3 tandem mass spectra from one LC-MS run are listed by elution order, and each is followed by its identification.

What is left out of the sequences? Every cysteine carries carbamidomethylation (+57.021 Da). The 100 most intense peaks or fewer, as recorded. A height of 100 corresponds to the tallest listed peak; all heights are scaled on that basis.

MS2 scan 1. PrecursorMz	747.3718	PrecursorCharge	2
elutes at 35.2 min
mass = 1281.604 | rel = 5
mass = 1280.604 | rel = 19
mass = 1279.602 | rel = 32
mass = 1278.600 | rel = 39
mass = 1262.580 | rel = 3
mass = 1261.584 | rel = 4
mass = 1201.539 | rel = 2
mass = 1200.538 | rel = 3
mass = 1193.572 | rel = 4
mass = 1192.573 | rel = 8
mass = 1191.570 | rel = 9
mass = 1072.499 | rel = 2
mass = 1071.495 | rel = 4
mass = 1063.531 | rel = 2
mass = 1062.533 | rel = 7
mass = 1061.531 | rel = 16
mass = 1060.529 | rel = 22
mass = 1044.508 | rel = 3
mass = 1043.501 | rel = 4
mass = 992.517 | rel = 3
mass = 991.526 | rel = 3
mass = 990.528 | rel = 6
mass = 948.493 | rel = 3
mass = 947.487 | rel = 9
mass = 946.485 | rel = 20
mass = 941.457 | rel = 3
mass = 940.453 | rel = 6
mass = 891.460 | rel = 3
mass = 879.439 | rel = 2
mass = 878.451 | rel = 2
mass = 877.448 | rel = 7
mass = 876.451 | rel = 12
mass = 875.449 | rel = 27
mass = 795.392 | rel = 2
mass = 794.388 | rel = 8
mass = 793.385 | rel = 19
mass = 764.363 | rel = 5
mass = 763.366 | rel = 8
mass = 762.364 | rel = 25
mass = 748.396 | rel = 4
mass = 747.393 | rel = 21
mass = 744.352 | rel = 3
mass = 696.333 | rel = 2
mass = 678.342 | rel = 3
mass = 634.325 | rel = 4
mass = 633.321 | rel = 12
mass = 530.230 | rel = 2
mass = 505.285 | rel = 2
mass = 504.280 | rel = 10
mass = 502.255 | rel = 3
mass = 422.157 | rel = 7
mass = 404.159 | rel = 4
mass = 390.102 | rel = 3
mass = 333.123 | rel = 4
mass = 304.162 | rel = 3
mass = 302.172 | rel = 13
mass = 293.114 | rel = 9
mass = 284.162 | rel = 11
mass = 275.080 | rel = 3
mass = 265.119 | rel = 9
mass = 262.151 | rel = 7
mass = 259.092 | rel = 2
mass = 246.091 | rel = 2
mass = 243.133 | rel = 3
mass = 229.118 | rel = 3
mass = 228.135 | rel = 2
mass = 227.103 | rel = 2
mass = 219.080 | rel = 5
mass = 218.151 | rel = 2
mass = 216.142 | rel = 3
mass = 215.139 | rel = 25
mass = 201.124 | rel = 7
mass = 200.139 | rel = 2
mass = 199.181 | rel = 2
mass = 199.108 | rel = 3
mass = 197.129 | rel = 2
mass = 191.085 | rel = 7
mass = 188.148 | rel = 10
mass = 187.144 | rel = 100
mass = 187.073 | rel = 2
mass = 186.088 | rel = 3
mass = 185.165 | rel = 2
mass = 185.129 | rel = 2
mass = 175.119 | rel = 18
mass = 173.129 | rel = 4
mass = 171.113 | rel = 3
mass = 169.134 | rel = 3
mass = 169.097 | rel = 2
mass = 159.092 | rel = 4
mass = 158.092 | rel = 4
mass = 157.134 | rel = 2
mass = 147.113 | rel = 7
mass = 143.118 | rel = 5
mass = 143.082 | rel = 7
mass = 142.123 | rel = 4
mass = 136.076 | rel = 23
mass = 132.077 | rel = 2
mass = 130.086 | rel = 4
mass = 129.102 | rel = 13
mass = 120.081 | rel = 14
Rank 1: TISMNALEESIER as its M+1 isotope
Match confidence: very high
Order not shown by the fragments: T1-I2, S10-I11
Peak assignments: 175.119 = y1 | 304.162 = y2 | 504.280 = y4 | 633.321 = y5 | 762.364 = y6 | 875.449 = y7 | 946.485 = y8 | 1060.529 = y9 | 1191.570 = y10 | 1278.600 = y11 | 215.139 = b2 | 302.172 = b3 | 158.092 = y1-NH3 | 744.352 = y6-H2O | 1043.501 = y9-NH3 | 1261.584 = y11-NH3 | 197.129 = b2-H2O | 284.162 = b3-H2O | 530.230 = b5-NH3 | 187.144 = a2 | 157.134 = int AL-CO | 173.129 = int IS-CO | 185.129 = int AL | 186.088 = int NA | 191.085 = int SM-CO | 201.124 = int IS | 219.080 = int SM | 243.133 = int LE | 246.091 = int MN | 259.092 = int EE | 333.123 = int SMN | 404.159 = int SMNA | 188.148 = a2 13C | 216.142 = b2 13C | 505.285 = y4 13C | 634.325 = y5 13C | 763.366 = y6 13C | 764.363 = y6 13C2 | 876.451 = y7 13C | 877.448 = y7 13C2 | 878.451 = y7 13C3 | 947.487 = y8 13C | 948.493 = y8 13C2 | 1044.508 = y9-NH3 13C | 1061.531 = y9 13C | 1062.533 = y9 13C2 | 1063.531 = y9 13C3 | 1192.573 = y10 13C | 1193.572 = y10 13C2 | 1262.580 = y11-NH3 13C | 1279.602 = y11 13C | 1280.604 = y11 13C2 | 1281.604 = y11 13C3

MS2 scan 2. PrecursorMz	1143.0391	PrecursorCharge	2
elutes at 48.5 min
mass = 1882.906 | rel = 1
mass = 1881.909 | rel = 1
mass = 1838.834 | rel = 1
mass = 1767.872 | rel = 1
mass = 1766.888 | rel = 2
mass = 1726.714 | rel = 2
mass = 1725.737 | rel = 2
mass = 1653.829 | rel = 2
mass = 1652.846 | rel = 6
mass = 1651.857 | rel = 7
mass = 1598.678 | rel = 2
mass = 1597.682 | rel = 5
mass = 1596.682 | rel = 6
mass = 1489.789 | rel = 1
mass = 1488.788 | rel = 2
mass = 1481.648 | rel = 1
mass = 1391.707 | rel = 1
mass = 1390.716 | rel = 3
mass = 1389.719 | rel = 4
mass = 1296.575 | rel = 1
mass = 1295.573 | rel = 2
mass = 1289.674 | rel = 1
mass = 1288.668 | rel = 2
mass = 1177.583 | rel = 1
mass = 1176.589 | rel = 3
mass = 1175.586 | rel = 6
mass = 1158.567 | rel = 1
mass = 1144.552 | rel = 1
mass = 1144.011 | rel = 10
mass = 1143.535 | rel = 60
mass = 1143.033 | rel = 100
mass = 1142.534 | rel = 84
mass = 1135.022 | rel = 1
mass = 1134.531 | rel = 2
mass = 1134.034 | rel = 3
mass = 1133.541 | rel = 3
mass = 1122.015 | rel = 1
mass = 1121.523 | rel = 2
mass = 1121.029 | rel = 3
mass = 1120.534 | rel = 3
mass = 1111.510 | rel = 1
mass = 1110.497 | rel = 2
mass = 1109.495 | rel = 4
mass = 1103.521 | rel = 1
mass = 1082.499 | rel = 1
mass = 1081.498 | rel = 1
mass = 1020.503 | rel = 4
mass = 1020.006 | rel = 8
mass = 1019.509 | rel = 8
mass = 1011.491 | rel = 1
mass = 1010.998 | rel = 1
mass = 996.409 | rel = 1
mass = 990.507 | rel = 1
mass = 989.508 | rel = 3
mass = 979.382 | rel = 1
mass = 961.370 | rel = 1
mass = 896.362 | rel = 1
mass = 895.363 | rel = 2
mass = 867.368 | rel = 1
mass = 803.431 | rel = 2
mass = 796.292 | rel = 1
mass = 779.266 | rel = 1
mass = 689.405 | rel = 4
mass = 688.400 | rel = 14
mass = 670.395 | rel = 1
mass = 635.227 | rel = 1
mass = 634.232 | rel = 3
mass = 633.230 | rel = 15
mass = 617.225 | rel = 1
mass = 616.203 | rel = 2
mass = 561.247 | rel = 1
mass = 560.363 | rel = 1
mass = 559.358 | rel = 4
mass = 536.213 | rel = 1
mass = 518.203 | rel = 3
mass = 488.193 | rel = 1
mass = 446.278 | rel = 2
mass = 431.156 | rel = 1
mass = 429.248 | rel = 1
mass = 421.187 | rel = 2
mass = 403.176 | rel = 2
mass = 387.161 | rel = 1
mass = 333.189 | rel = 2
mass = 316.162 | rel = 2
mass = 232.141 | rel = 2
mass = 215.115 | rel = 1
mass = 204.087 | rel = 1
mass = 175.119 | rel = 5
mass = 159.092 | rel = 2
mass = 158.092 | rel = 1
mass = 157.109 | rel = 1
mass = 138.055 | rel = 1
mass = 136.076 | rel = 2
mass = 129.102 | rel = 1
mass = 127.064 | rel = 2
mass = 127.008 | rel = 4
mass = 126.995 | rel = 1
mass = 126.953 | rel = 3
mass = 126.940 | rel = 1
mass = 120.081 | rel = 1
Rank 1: MDRDDYVTIWWDEILTGR as its M+1 isotope
Match confidence: very high
Order not shown by the fragments: M1-D2
Peak assignments: 175.119 = y1 | 232.141 = y2 | 333.189 = y3 | 446.278 = y4 | 559.358 = y5 | 688.400 = y6 | 803.431 = y7 | 989.508 = y8 | 1175.586 = y9 | 1288.668 = y10 | 1389.719 = y11 | 1488.788 = y12 | 1651.857 = y13 | 1766.888 = y14 | 1881.909 = y15 | 1019.509 = y16^2 | 403.176 = b3 | 518.203 = b4 | 633.230 = b5 | 796.292 = b6 | 895.363 = b7 | 996.409 = b8 | 1109.495 = b9 | 1295.573 = b10 | 1481.648 = b11 | 1596.682 = b12 | 1725.737 = b13 | 157.109 = y1-H2O | 158.092 = y1-NH3 | 215.115 = y2-NH3 | 316.162 = y3-NH3 | 429.248 = y4-NH3 | 670.395 = y6-H2O | 1158.567 = y9-NH3 | 1010.998 = y16-NH3^2 | 616.203 = b5-NH3 | 779.266 = b6-NH3 | 979.382 = b8-NH3 | 867.368 = a7 | 1081.498 = a9 | 1133.541 = prec-H2O^2 | 1142.534 = prec^2 | 387.161 = int DRD | 431.156 = int WDE | 488.193 = int WWD | 136.076 = Imm-Y | 159.092 = Imm-W | 560.363 = y5 13C | 634.232 = b5 13C | 689.405 = y6 13C | 896.362 = b7 13C | 990.507 = y8 13C | 1011.491 = y16-NH3^2 13C | 1020.006 = y16^2 13C | 1020.503 = y16^2 13C2 | 1082.499 = a9 13C | 1110.497 = b9 13C | 1111.510 = b9 13C2 | 1134.034 = prec-H2O^2 13C | 1134.531 = prec-H2O^2 13C2 | 1143.033 = prec^2 13C | 1143.535 = prec^2 13C2 | 1176.589 = y9 13C | 1177.583 = y9 13C2 | 1289.674 = y10 13C | 1296.575 = b10 13C | 1390.716 = y11 13C | 1489.789 = y12 13C | 1597.682 = b12 13C | 1598.678 = b12 13C2 | 1882.906 = y15 13C

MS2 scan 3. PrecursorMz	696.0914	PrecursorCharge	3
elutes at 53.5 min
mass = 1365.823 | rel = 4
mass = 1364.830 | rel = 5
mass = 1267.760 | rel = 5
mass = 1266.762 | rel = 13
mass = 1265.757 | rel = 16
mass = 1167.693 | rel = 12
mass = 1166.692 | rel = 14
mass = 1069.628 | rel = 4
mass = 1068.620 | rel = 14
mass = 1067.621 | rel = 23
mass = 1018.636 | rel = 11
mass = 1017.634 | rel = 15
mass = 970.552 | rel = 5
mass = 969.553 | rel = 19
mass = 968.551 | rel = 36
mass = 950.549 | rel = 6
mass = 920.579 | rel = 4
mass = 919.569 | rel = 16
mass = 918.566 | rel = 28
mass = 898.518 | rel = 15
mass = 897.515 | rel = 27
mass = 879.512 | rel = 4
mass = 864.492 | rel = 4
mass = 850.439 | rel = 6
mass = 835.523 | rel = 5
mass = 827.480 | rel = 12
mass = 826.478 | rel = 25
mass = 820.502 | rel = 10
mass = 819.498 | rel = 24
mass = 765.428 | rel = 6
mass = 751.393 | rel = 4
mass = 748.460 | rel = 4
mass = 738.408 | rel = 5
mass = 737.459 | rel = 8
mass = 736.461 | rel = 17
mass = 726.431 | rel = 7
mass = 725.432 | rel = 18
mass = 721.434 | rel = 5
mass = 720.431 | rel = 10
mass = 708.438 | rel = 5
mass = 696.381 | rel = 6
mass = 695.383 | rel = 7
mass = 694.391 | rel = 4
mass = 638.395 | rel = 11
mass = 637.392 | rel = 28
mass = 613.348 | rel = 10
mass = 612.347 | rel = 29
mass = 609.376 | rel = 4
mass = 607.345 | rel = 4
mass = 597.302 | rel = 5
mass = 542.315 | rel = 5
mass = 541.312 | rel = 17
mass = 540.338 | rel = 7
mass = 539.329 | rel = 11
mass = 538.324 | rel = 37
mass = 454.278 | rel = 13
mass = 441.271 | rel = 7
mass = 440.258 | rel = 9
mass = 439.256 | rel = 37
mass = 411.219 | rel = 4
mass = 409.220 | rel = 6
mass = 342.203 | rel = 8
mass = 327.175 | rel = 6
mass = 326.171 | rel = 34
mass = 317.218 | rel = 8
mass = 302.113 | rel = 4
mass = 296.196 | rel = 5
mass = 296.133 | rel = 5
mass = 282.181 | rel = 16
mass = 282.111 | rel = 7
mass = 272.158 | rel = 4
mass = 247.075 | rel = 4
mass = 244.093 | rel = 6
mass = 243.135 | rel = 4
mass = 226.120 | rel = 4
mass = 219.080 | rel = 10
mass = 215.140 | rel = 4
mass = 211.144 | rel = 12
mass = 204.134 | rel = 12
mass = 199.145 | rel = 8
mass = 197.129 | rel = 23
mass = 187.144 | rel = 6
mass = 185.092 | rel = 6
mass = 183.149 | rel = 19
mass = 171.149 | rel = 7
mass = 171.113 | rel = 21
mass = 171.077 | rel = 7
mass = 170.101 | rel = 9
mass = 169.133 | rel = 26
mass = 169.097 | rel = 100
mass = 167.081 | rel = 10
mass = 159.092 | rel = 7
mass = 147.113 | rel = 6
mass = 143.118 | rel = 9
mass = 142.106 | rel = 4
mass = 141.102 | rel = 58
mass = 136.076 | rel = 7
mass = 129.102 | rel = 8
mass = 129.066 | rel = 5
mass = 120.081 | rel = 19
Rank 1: APIPVELVVVVAATLASHLGK as its M+2 isotope
Match confidence: very high
Order not shown by the fragments: A1-P2, P4-E6
Peak assignments: 147.113 = y1 | 204.134 = y2 | 317.218 = y3 | 454.278 = y4 | 541.312 = y5 | 612.347 = y6 | 725.432 = y7 | 826.478 = y8 | 897.515 = y9 | 968.551 = y10 | 1067.621 = y11 | 1166.692 = y12 | 1265.757 = y13 | 1364.830 = y14 | 169.097 = b2 | 282.181 = b3 | 607.345 = b6 | 720.431 = b7 | 819.498 = b8 | 918.566 = b9 | 1017.634 = b10 | 129.102 = y1-H2O | 879.512 = y9-H2O | 950.549 = y10-H2O | 141.102 = a2 | 143.118 = int VA-CO | 169.133 = int PV-CO | 171.113 = int VA | 171.149 = int VV-CO | 183.149 = int PI-CO | 187.144 = int TL-CO | 197.129 = int PV | 199.145 = int VV | 211.144 = int PI | 215.140 = int TL | 243.135 = int EL | 272.158 = int LAS | 296.133 = int ASH | 326.171 = int PVE | 342.203 = int VEL | 409.220 = int LASH | 439.256 = int IPVE | 441.271 = int VELV | 538.324 = int PVELV | 637.392 = int PVELVV | 142.106 = a2 13C | 170.101 = b2 13C | 327.175 = int PVE 13C | 440.258 = int IPVE 13C | 539.329 = int PVELV 13C | 542.315 = y5 13C | 613.348 = y6 13C | 638.395 = int PVELVV 13C | 721.434 = b7 13C | 726.431 = y7 13C | 820.502 = b8 13C | 827.480 = y8 13C | 898.518 = y9 13C | 919.569 = b9 13C | 920.579 = b9 13C2 | 969.553 = y10 13C | 970.552 = y10 13C2 | 1018.636 = b10 13C | 1068.620 = y11 13C | 1069.628 = y11 13C2 | 1167.693 = y12 13C | 1266.762 = y13 13C | 1267.760 = y13 13C2 | 1365.823 = y14 13C

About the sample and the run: The proteins were cleaved with trypsin. MS2 spectra: HCD, acquired on Q Exactive HF.